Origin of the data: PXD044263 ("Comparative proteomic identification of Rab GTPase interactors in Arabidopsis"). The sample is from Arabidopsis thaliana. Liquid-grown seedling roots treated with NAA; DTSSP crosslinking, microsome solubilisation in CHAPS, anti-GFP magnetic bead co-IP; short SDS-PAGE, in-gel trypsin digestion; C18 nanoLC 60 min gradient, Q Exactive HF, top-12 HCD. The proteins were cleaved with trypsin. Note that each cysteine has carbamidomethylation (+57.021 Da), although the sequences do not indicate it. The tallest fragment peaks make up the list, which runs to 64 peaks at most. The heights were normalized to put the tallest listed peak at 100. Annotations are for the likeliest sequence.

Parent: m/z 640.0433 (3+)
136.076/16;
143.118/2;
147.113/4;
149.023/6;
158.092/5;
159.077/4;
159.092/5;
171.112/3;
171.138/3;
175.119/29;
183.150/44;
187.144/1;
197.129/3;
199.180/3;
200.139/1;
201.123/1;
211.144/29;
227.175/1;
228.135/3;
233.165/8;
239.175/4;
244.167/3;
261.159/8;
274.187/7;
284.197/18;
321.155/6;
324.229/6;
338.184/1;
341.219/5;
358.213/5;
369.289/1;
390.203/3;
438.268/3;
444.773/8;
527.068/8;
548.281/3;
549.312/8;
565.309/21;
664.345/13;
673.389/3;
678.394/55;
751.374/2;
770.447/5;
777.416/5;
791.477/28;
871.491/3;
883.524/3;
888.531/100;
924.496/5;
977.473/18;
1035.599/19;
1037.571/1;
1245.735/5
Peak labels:
136.08 → immonium Y
143.12 → a2
158.09 → y1-NH3
171.11 → b2
175.12 → y1
183.15 → internal-PI-CO
199.18 → internal-LL-CO
200.14 → internal-LN-CO
211.14 → internal-PI
227.18 → internal-LL
228.14 → internal-LN
233.17 → internal-LF-CO
261.16 → internal-LF
284.20 → b3
321.16 → y2-NH3
324.23 → internal-PIL
338.18 → y2
341.22 → internal-ILN
358.21 → internal-PIF
390.20 → internal-LFE
438.27 → internal-PILN
444.77 → y7(2+)
548.28 → y4-NH3
565.31 → y4
673.39 → b6
678.39 → y5
770.45 → b7
791.48 → y6
883.52 → b8
888.53 → y7
1035.60 → y8
1245.74 → y10
Peptide: LGLLFEPIFPILNLYR - 99%
Mods: none | Chemical formula: C96H148N20O21 | Calculated monoisotopic mass: 1917.1128 Da | Error: -2.5 ppm | Share of listed intensity explained: 81% | Backbone bonds with an ion: 11 of 15 | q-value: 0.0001 | Measured neutral mass: 1917.108 Da